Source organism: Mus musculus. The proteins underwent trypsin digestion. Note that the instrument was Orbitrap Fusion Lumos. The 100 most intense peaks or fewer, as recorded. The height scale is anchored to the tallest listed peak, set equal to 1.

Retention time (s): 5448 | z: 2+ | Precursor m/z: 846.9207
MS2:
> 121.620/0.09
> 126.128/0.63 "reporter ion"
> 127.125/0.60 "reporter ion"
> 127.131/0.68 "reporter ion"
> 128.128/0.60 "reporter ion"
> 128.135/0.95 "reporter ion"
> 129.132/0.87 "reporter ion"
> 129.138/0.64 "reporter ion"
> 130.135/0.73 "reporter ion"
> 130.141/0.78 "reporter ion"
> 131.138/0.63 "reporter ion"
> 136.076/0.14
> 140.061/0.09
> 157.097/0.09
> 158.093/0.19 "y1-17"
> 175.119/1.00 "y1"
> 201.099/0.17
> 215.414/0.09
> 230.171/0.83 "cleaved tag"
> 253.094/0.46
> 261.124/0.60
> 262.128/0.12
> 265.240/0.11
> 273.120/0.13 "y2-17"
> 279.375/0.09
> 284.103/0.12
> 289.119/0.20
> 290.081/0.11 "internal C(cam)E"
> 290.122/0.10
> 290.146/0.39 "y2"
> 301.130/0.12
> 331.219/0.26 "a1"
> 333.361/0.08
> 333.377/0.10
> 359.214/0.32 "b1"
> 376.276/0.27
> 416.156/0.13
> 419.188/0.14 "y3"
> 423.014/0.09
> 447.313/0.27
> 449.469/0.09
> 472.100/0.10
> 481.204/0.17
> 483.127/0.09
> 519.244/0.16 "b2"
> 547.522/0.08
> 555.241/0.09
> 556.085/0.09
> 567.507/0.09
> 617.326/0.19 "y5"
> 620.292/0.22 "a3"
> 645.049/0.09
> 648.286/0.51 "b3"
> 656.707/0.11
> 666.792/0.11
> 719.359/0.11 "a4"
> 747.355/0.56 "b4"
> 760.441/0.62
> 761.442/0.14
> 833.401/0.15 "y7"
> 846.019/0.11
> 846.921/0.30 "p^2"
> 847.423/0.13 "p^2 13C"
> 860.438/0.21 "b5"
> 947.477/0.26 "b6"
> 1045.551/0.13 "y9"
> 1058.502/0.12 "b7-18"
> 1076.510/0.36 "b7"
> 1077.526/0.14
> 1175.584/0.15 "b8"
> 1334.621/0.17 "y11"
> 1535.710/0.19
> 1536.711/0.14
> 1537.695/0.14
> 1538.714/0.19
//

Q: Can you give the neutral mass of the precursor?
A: 1691.827 Da, which is the difference m/z − 1.00728 multiplied by 2.

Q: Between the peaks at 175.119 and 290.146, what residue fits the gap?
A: Between the peaks lies a gap of 115.027, matching aspartate (D), for which the residue mass is 115.027.

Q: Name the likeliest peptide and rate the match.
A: (tmt)-EC(cam)EVLSEVVEDR
Confidence: near certain

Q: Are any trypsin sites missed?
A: No missed sites.

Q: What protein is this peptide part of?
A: Serine dehydratase-like (Sdsl, Q8R238), residues 244 to 255.

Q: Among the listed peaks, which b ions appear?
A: b1, b2, b3, b4, b5, b6, b7 and b8.

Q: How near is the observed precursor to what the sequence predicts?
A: The m/z calculates to 846.9192, so the error is +1.7 ppm.